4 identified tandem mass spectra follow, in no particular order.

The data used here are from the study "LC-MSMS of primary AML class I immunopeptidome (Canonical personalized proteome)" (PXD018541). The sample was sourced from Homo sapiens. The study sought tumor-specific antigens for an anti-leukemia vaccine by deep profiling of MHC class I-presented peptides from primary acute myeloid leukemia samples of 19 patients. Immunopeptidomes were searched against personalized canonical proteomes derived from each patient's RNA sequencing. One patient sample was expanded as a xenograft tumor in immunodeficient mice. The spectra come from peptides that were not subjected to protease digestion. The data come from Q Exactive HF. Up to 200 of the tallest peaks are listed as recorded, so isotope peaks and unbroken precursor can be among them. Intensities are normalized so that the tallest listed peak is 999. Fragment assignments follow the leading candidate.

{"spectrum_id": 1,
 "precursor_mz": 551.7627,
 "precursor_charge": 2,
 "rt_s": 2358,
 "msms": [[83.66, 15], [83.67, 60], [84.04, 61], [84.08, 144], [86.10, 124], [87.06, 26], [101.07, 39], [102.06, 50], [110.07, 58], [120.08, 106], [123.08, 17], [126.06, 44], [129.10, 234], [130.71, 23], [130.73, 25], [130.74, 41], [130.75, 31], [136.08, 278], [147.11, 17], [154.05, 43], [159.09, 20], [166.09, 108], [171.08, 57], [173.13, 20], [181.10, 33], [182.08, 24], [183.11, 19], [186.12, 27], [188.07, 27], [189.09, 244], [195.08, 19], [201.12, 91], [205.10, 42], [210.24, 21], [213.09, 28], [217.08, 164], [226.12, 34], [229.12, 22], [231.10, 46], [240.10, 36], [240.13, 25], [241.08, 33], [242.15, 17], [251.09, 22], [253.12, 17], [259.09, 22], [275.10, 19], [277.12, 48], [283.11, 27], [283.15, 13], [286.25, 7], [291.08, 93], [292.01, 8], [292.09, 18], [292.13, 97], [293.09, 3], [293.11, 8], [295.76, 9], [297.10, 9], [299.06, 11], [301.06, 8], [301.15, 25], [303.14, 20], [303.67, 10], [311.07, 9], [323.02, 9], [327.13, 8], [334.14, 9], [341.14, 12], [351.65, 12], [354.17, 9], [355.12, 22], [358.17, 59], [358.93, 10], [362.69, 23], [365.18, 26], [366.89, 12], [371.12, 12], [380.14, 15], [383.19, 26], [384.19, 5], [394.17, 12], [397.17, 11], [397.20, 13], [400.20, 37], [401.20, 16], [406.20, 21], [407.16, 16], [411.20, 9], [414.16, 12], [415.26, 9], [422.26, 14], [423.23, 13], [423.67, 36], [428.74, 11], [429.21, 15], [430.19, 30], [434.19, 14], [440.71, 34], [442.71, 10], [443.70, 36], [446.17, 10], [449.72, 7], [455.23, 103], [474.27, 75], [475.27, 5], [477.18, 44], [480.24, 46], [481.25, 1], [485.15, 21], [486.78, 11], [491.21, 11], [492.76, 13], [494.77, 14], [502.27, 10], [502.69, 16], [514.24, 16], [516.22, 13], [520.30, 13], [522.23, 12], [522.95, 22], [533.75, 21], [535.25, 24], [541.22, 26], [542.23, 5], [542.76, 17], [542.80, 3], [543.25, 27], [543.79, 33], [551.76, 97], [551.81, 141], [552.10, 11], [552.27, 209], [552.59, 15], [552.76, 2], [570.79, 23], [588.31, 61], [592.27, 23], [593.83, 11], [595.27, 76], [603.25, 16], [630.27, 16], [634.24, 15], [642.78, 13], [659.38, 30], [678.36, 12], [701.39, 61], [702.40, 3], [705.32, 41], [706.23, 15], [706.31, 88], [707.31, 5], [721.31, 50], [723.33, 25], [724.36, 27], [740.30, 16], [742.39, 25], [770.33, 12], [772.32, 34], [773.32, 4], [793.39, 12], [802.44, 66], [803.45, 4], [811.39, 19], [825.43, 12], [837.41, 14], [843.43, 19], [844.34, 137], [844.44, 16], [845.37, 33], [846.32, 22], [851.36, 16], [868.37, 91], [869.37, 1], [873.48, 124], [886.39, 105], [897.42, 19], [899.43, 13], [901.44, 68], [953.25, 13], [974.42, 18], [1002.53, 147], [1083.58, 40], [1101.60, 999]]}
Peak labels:
m/z 84.04: Imm-E-H2O
m/z 84.08: Imm-K-NH3
m/z 86.10: Imm-L/I
m/z 102.06: Imm-E
m/z 110.07: Imm-H
m/z 159.09: Imm-W
m/z 205.10: y1
m/z 240.13: b2-H2O
m/z 292.13: y2
m/z 354.17: b6-NH3 2+
m/z 362.69: b6 2+
m/z 397.20: b7-H2O 2+
m/z 406.20: b7 2+
m/z 440.71: b8-H2O 2+
m/z 449.72: b8 2+
m/z 516.22: y4
m/z 542.76: precursor-H2O 2+
m/z 543.25: precursor-NH3 2+
m/z 551.76: precursor 2+
m/z 603.25: y5
m/z 724.36: b6
m/z 793.39: b7-H2O
m/z 811.39: b7
m/z 974.42: y8
Match: KELESHSSW [0.90]
Precursor mass error: +1.6 ppm
Cleavages seen: 6 of 8
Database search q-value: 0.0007
Precursor neutral mass: 1101.511 Da

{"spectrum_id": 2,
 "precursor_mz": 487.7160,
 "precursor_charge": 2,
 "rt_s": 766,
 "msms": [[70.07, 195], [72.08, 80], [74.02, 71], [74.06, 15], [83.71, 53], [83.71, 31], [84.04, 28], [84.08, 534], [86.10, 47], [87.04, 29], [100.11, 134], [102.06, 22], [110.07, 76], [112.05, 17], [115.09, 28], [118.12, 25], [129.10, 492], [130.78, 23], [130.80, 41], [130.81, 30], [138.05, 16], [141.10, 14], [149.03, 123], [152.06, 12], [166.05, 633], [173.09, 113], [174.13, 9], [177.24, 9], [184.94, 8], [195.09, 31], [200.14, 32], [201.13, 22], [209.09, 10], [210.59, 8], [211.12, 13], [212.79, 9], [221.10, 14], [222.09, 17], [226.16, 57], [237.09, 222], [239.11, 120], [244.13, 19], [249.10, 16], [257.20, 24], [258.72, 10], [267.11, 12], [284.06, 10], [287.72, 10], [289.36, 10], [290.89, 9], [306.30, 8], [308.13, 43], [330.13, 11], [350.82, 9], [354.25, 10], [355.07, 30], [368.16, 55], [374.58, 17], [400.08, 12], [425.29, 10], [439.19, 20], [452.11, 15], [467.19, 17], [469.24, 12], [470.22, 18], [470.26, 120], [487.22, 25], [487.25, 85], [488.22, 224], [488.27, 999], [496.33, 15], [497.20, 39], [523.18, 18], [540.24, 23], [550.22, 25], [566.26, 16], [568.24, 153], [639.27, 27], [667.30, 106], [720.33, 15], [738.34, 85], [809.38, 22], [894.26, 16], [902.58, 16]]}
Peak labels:
m/z 72.08: Imm-V
m/z 74.06: a1
m/z 84.04: Imm-E-H2O
m/z 102.06: Imm-E
m/z 110.07: Imm-H
m/z 166.05: y1
m/z 173.09: y2-CH4SO
m/z 211.12: a2
m/z 221.10: b2-H2O
m/z 237.09: y2
m/z 239.11: b2
m/z 244.13: y3-CH4SO
m/z 308.13: y3
m/z 330.13: int EEA
m/z 368.16: b3
m/z 467.19: int HEEA
m/z 497.20: b4
m/z 540.24: a5
m/z 550.22: b5-H2O
m/z 568.24: b5
m/z 667.30: b6
m/z 720.33: b7-H2O
m/z 738.34: b7
m/z 809.38: b8
Match: THEEAVAAM(+15.99) [0.99]
Precursor mass error: -0.1 ppm
Cleavages seen: 7 of 8
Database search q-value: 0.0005
Precursor neutral mass: 973.417 Da

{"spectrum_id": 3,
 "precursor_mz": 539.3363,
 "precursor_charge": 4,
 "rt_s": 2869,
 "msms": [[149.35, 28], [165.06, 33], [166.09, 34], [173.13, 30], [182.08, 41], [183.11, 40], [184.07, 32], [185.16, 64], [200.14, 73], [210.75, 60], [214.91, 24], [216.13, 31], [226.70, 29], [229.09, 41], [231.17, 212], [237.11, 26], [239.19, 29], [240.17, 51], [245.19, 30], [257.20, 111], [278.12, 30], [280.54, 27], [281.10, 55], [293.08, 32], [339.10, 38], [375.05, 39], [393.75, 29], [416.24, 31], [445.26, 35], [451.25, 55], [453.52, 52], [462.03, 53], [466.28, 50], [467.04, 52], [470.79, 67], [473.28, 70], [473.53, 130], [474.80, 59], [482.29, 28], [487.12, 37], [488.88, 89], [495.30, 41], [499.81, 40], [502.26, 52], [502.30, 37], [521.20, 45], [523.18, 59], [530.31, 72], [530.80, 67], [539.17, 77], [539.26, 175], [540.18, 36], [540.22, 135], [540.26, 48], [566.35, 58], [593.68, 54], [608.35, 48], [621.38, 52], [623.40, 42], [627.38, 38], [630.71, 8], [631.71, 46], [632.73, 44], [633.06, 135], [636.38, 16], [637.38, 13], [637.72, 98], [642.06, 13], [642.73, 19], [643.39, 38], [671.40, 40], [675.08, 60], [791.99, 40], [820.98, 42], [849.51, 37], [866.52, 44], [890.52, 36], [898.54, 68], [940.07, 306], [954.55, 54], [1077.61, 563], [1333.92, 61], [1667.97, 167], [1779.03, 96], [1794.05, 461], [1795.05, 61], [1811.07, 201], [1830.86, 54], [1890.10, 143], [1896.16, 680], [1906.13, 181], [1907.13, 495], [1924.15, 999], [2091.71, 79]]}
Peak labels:
m/z 231.17: y2
m/z 239.19: b2-H2O
m/z 240.17: b2-NH3
m/z 257.20: b2
m/z 393.75: b6 2+
m/z 530.31: int KKWS
m/z 566.35: b14 3+
m/z 642.06: b16 3+
m/z 671.40: b11 2+
m/z 675.08: b17 3+
m/z 791.99: b13 2+
m/z 1794.05: b15-NH3
m/z 1795.05: b15-NH3 isotope
m/z 1811.07: b15
m/z 1896.16: a16
m/z 1906.13: b16-H2O
m/z 1907.13: b16-NH3
m/z 1924.15: b16
Match: KKKWSKGKVRDKLNNLVL [0.90]
Precursor mass error: +0.0 ppm
Cleavages seen: 8 of 17
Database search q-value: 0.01
Precursor neutral mass: 2153.316 Da

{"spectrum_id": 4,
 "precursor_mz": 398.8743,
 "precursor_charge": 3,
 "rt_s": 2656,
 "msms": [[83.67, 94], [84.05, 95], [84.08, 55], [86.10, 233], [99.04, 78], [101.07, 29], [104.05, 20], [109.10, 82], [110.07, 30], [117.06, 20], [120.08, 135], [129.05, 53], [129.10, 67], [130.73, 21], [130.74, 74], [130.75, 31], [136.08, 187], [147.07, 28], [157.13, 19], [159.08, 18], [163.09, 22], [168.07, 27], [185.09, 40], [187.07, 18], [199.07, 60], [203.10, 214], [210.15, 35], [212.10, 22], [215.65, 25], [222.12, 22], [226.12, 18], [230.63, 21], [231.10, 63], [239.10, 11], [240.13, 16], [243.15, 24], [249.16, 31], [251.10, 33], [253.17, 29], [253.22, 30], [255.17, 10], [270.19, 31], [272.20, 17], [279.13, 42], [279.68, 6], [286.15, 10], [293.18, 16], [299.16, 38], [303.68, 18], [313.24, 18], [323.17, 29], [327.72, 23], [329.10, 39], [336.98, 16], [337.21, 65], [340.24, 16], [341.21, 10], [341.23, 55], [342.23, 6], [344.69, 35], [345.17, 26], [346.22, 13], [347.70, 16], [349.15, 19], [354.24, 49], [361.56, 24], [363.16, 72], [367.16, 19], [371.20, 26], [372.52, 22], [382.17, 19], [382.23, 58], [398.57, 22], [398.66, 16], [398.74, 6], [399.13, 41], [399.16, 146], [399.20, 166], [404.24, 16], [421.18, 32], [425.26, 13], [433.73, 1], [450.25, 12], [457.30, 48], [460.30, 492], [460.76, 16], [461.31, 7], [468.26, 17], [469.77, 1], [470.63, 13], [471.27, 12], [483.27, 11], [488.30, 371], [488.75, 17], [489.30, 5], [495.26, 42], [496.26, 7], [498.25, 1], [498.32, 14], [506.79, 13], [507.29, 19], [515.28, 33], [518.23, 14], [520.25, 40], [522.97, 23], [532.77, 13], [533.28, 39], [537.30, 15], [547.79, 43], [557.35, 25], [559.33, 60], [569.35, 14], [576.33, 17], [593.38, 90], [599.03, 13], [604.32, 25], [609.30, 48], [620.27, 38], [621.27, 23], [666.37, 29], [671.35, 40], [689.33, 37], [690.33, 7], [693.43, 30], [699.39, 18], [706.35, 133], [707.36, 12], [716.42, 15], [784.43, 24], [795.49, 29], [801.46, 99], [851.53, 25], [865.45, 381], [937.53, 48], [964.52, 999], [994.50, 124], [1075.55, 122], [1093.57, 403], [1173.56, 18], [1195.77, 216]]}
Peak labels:
m/z 84.05: Imm-E-H2O
m/z 86.10: Imm-L/I
m/z 136.08: Imm-Y
m/z 203.10: a2
m/z 215.65: y3 2+
m/z 231.10: b2
m/z 344.69: y5 2+
m/z 559.33: y4
m/z 671.35: y5-NH3
m/z 784.43: y6-NH3
m/z 801.46: y6
m/z 964.52: y7
m/z 1075.55: y8-H2O
m/z 1093.57: y8
Match: TEYLEERRV [0.95]
Precursor mass error: -2.5 ppm
Cleavages seen: 6 of 8
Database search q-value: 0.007
Precursor neutral mass: 1193.601 Da
Probably mixed in: IRAFPNKQGY, charge 3, m/z 398.55; its peaks: y2 239.10, b2 270.19, b3 341.23, y3 367.16, b4 488.30, y4 495.26, y5 609.30, b6 699.39, y6 706.35